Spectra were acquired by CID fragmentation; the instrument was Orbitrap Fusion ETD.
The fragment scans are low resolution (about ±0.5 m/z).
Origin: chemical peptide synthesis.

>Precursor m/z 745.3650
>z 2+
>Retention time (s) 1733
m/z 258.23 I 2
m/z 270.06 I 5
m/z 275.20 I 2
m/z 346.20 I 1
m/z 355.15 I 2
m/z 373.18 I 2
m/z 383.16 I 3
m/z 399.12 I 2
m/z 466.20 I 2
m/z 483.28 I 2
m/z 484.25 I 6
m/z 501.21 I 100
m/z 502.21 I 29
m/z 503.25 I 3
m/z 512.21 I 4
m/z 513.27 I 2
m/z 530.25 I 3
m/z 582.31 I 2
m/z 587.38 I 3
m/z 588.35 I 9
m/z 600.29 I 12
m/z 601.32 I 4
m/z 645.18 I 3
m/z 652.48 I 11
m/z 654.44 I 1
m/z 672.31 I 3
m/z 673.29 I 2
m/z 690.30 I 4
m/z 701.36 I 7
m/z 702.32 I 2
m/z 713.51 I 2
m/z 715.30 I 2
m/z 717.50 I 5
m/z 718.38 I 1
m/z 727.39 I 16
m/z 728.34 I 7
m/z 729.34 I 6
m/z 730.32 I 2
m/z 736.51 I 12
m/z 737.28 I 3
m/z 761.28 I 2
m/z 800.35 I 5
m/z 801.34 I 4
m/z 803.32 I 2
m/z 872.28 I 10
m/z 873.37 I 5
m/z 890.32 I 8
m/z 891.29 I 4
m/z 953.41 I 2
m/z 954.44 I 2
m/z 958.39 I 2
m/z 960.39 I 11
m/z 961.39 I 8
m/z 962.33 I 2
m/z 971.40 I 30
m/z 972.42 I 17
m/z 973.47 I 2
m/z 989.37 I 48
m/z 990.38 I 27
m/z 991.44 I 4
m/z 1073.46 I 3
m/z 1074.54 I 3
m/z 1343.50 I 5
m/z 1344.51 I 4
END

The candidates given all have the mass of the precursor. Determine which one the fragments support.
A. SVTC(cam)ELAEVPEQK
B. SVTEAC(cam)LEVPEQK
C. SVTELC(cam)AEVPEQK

C fits best. Compare the matched b and y ions: 13 for A, 13 for B and 15 for C.

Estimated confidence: 99%
Matched peaks: y2 at 275.20; y4 at 501.21; y5 at 600.29; y7 at 800.35; y8 at 960.39; y9 at 1073.46; y11++ at 652.48; b5 at 530.25; b6 at 690.30; b7 at 761.28; b8 at 890.32; b9 at 989.37; b12 at 1343.50; y4-NH3 at 484.25; y5-H2O at 582.31; b3-H2O at 270.06; b4-H2O at 399.12; b5-H2O at 512.21; b6-H2O at 672.31; b8-H2O at 872.28; b9-H2O at 971.40; prec-H2O++ at 736.51; b5-H2O M+1 at 513.27; y5 M+1 at 601.32; b6-H2O M+1 at 673.29; b8-H2O M+1 at 873.37; b8 M+1 at 891.29; y8 M+1 at 961.39; b9-H2O M+1 at 972.42; b9 M+1 at 990.38; y9 M+1 at 1074.54; b12 M+1 at 1344.51